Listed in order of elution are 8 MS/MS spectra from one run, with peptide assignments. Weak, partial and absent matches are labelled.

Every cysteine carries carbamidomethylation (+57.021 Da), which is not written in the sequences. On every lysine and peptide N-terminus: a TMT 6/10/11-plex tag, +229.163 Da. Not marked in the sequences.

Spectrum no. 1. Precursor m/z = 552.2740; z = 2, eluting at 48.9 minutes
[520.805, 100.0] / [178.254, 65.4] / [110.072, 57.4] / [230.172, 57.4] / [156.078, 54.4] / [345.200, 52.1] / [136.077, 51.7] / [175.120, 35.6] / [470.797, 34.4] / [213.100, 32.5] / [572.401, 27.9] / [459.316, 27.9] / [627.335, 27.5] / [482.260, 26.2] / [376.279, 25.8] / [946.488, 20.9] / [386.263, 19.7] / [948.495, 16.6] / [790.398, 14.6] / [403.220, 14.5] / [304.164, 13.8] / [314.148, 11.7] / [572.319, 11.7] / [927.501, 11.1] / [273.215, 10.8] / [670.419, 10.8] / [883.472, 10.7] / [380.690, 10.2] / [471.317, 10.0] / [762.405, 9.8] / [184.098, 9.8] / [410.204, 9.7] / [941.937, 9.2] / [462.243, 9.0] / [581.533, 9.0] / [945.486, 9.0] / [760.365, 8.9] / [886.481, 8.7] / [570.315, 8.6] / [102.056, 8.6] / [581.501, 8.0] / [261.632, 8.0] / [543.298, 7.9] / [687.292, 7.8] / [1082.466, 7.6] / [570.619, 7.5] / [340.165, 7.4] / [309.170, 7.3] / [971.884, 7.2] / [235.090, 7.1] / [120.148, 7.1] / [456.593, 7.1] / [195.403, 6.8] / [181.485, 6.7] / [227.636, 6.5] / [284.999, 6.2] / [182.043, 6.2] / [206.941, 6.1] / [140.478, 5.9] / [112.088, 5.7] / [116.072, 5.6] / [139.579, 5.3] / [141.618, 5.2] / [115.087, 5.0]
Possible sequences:
- DPQGYTGH (confident)
Formula: C45[13C]4H71N12[15N]O16 | Calculated monoisotopic mass: 1102.5246 Da | Backbone bonds with an ion: 6 of 7 | Protein's organism: Desulfitobacterium hafniense | Specificity: one end was not made by the enzyme | Order not fixed by the main ion series: P2-Q3
Fragment matches: 110.07 [immonium H], 230.17 [cleaved tag], 156.08 [y(1)], 345.20 [b(1)], 136.08 [immonium Y], 213.10 [y(2)], 627.34 [b(4)], 790.40 [b(5)], 314.15 [y(3)], 762.41 [a(5)], 570.32 [b(3)]

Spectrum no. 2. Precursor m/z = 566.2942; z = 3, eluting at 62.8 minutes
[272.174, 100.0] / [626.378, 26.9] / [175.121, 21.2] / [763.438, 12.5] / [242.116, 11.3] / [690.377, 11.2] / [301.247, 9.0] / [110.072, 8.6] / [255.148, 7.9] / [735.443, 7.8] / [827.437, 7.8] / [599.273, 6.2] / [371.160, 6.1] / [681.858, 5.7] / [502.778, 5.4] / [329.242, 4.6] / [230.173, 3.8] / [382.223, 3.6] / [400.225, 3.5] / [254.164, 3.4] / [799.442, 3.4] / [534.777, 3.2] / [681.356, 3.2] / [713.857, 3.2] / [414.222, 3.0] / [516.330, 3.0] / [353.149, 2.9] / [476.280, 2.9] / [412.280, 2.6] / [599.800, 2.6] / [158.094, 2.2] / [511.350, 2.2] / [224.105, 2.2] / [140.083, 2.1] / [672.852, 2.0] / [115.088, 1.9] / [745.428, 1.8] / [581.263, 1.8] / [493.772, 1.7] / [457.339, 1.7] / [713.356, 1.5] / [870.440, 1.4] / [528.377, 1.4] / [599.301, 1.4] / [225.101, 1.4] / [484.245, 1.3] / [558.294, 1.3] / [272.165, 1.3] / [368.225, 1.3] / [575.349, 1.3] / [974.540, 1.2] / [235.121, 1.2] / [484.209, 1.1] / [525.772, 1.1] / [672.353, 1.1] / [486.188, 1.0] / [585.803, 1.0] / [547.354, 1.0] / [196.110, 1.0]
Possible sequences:
- VM(+15.99)VDHP(+15.99)QEIDPR (leaning)
Fragment matches: 272.17 [y(2)], 626.38 [b(4)-64], 175.12 [y(1)], 763.44 [b(5)-64], 242.12 [P(+15.99)Q internal], 690.38 [b(4)], 301.25 [a(1)], 110.07 [immonium H], 255.15 [y(2)-17], 827.44 [b(5)], 599.27 [P(+15.99)QEID internal], 371.16 [P(+15.99)QE internal], 329.24 [b(1)], 230.17 [cleaved tag], 254.16 [y(2)-18], 799.44 [a(5)], 534.78 [b(7)^2], 414.22 [b(5)^2], 353.15 [P(+15.99)QE-18 internal], 476.28 [b(2)], 412.28 [b(2)-64], 158.09 [y(1)-17], 511.35 [b(3)-64], 713.36 [b(10)^2], 870.44 [y(7)], 599.30 [b(8)^2], 484.25 [P(+15.99)QEI internal], 575.35 [b(3)], 525.77 [b(7)-18^2], 547.35 [a(3)]

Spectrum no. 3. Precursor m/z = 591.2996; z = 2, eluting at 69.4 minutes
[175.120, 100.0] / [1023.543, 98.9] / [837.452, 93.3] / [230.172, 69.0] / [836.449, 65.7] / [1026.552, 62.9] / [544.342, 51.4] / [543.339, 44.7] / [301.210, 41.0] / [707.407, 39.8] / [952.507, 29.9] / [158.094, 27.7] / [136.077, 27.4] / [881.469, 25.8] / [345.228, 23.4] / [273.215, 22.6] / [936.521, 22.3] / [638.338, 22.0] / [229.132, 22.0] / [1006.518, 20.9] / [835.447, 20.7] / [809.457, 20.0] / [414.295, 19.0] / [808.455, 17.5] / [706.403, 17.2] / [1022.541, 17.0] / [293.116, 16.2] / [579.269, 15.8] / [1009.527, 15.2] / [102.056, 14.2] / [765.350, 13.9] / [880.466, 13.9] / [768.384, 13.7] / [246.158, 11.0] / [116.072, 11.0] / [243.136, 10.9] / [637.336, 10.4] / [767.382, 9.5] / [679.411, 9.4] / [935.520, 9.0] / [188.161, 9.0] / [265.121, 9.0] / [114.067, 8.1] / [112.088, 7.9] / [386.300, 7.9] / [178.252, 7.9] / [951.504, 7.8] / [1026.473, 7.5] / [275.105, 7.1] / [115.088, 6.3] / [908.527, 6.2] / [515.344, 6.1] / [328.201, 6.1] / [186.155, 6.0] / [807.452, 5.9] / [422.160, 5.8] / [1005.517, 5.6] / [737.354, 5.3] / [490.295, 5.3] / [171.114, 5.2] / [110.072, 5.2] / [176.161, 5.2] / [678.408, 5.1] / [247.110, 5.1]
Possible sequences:
- M(+31.99)GEWIER (doubtful)
Fragment matches: 175.12 [y(1)], 230.17 [cleaved tag], 158.09 [y(1)-17], 579.27 [b(3)], 102.06 [immonium E], 765.35 [b(4)], 112.09 [immonium R-17], 737.35 [a(4)]

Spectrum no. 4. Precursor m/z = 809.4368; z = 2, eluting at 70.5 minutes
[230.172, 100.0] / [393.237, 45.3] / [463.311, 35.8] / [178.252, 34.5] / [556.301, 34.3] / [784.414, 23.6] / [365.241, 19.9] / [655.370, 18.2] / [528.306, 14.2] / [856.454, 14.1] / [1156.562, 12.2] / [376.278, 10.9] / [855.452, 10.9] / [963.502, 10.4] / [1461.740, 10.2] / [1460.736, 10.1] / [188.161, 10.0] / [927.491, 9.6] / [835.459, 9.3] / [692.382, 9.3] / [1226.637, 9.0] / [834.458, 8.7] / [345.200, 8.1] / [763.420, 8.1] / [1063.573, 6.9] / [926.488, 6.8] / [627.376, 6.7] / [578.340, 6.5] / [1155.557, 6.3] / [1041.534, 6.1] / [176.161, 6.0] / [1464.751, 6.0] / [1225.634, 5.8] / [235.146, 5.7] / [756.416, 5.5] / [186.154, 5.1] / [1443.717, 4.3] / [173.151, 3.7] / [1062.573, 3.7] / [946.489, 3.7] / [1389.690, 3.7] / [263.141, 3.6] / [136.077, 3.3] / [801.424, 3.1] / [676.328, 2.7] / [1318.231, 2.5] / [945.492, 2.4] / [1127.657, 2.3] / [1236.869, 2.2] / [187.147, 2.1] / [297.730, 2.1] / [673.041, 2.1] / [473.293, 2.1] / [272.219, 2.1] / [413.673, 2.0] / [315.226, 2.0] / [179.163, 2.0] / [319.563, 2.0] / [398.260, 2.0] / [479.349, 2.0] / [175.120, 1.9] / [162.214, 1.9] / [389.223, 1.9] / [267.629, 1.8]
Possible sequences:
- YYVEAANDSK (confident)
Formula: C67[13C]8H114N14[15N]2O23 | Calculated monoisotopic mass: 1616.8452 Da | Backbone bonds with an ion: 9 of 9 | Protein's organism: Desulfitobacterium hafniense | Specificity: one end was not made by the enzyme | Order not fixed by the main ion series: none
Fragment matches: 230.17 [cleaved tag], 393.24 [b(1)], 463.31 [y(2)], 556.30 [b(2)], 784.41 [b(4)], 365.24 [a(1)], 655.37 [b(3)], 528.31 [a(2)], 376.28 [y(1)], 855.45 [b(5)], 963.50 [y(7)], 835.46 [y(6) isotope], 692.38 [y(4)], 834.46 [y(6)], 763.42 [y(5)], 926.49 [b(6)], 627.38 [a(3)], 578.34 [y(3)], 1155.56 [b(8)], 1225.63 [y(9)], 235.15 [YV-28 internal], 756.42 [a(4)], 1062.57 [y(8)], 263.14 [YV internal], 136.08 [immonium Y], 945.49 [y(7)-18]

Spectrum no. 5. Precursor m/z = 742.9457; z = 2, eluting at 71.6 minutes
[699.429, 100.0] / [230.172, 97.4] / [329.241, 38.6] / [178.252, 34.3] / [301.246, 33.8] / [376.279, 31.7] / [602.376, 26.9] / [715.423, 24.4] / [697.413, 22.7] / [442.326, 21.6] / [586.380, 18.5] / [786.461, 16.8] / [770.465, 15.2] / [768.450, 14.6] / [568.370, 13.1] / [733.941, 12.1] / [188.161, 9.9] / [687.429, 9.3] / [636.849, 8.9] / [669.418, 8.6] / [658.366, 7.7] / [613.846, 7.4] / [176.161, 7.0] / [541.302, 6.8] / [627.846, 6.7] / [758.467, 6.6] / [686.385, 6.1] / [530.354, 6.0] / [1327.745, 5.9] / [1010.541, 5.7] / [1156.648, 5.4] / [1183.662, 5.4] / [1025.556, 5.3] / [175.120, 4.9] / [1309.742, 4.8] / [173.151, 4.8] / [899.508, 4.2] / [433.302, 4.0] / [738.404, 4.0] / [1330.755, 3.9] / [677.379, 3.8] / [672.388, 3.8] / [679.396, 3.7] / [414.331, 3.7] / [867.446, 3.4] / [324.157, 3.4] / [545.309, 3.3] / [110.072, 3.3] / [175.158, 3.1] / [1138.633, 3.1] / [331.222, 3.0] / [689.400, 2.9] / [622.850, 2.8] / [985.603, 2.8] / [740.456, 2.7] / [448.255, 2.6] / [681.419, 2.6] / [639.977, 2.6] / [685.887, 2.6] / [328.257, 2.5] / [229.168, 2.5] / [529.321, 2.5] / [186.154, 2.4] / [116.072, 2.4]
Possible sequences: none found

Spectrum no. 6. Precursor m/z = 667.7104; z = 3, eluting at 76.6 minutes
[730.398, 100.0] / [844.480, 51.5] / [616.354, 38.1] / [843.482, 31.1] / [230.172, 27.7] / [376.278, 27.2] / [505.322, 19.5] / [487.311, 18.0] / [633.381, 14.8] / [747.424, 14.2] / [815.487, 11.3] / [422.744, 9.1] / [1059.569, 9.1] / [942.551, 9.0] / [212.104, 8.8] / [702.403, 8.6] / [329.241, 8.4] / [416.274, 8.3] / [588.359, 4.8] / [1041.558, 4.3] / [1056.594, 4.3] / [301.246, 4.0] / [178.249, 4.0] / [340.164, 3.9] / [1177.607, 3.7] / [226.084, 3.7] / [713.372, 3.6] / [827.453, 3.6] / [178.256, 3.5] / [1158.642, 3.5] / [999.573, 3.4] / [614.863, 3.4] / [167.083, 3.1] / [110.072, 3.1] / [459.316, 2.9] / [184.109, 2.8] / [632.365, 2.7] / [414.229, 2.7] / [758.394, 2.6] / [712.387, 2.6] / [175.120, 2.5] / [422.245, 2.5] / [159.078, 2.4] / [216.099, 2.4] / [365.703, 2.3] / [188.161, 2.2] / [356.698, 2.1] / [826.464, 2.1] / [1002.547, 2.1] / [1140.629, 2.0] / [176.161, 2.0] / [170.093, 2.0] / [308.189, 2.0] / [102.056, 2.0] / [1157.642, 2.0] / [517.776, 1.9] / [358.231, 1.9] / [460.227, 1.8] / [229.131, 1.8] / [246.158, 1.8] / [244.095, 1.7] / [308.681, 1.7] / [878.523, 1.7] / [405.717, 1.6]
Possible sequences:
- VSAENIVGGTPNQEK (confident)
Formula: C80[13C]8H147N21[15N]2O29 | Calculated monoisotopic mass: 2000.0944 Da | Backbone bonds with an ion: 14 of 14 | Protein's organism: Desulfitobacterium hafniense | Specificity: one end was not made by the enzyme | Order not fixed by the main ion series: none
Fragment matches: 730.40 [b(5)], 844.48 [y(5)], 616.35 [b(4)], 843.48 [b(6)], 230.17 [cleaved tag], 376.28 [y(1)], 505.32 [y(2)], 487.31 [b(3)], 633.38 [y(3)], 747.42 [y(4)], 815.49 [a(6)], 422.74 [y(5)^2], 1059.57 [y(8)], 942.55 [b(7)], 212.10 [PN internal], 702.40 [a(5)], 329.24 [b(1)], 416.27 [b(2)], 588.36 [a(4)], 1041.56 [y(8)-18], 1056.59 [b(9)], 301.25 [a(1)], 340.16 [PNQ internal], 226.08 [EN-18 internal], 713.37 [b(5)-17], 827.45 [y(5)-17], 1158.64 [y(9)], 999.57 [b(8)], 459.32 [a(3)], 184.11 [PN-28 internal], 414.23 [y(5)-17^2], 712.39 [b(5)-18], 159.08 [SA internal], 216.10 [GGT internal], 365.70 [y(4)-17^2], 1002.55 [y(7)], 308.19 [y(3)-18^2], 102.06 [immonium E], 1157.64 [b(10)], 244.10 [EN internal], 308.68 [y(3)-17^2]

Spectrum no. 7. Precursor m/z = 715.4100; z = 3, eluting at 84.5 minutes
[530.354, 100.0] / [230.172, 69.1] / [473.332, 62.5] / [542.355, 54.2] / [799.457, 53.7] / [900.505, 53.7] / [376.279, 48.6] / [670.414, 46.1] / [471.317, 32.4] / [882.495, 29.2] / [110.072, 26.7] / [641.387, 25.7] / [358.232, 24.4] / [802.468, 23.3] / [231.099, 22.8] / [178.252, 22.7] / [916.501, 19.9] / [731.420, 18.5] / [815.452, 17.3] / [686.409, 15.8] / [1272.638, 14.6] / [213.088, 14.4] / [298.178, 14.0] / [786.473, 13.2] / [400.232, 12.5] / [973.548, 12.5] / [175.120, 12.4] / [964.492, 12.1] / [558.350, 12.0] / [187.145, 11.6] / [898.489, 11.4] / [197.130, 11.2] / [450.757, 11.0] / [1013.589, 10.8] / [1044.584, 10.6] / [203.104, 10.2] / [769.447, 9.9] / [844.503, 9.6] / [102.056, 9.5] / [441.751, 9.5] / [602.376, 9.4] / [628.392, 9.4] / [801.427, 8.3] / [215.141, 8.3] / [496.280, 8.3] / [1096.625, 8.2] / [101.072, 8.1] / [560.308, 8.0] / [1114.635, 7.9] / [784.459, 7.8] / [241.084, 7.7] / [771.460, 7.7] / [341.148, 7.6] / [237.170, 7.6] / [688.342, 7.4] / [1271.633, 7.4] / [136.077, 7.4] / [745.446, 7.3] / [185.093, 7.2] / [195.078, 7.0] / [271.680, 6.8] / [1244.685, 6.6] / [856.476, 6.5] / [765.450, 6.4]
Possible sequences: unassigned

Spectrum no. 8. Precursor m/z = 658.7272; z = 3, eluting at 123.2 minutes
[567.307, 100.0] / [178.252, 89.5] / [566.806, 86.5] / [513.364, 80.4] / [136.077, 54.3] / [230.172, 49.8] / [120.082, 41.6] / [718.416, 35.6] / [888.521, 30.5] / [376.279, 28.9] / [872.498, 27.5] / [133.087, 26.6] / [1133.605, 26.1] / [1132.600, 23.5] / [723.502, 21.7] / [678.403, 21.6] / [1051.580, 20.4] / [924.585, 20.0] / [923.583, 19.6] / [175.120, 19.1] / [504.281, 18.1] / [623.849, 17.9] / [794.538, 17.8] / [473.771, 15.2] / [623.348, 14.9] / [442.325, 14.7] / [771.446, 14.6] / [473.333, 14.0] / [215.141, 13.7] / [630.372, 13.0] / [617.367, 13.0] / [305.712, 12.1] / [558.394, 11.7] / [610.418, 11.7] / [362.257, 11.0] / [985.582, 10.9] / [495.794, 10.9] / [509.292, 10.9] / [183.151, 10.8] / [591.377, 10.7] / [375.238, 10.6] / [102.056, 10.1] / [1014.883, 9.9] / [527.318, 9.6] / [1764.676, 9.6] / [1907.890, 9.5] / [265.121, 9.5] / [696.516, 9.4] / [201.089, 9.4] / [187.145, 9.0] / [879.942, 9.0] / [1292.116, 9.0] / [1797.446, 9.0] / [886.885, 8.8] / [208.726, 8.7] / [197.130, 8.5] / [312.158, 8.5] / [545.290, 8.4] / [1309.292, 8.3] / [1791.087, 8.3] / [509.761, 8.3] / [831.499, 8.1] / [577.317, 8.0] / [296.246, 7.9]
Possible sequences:
- VLAPLAEYGITLESLR (confident)
Formula: C88[13C]4H153N20[15N]O26 | Calculated monoisotopic mass: 1973.1400 Da | Backbone bonds with an ion: 13 of 15 | Protein's organism: Desulfitobacterium hafniense | Specificity: one end was not made by the enzyme | Order not fixed by the main ion series: V1-L2, S14-L15
Fragment matches: 513.36 [b(3)], 136.08 [immonium Y], 230.17 [cleaved tag], 718.42 [y(6)], 888.52 [y(8)], 723.50 [b(5)], 1051.58 [y(9)], 924.59 [b(7) isotope], 923.58 [b(7)], 175.12 [y(1)], 504.28 [y(4)], 794.54 [b(6)], 442.33 [b(2)], 617.37 [y(5)], 610.42 [b(4)], 375.24 [y(3)], 102.06 [immonium E], 831.50 [y(7)]

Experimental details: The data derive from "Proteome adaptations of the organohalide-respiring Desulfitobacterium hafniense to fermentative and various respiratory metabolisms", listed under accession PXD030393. The sample material stems from Desulfitobacterium hafniense DCB-2. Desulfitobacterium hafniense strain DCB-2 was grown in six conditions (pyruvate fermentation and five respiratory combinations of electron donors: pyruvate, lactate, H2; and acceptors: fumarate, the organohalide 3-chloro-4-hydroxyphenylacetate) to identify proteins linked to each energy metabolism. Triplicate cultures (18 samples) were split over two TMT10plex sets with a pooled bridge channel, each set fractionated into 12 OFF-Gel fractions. Sample details: strain: DCB-2; material: cells; extract: OFF-Gel peptide fraction; fraction: 02. Digestion enzyme: trypsin. Spectra were recorded on Orbitrap Fusion Lumos using HCD fragmentation.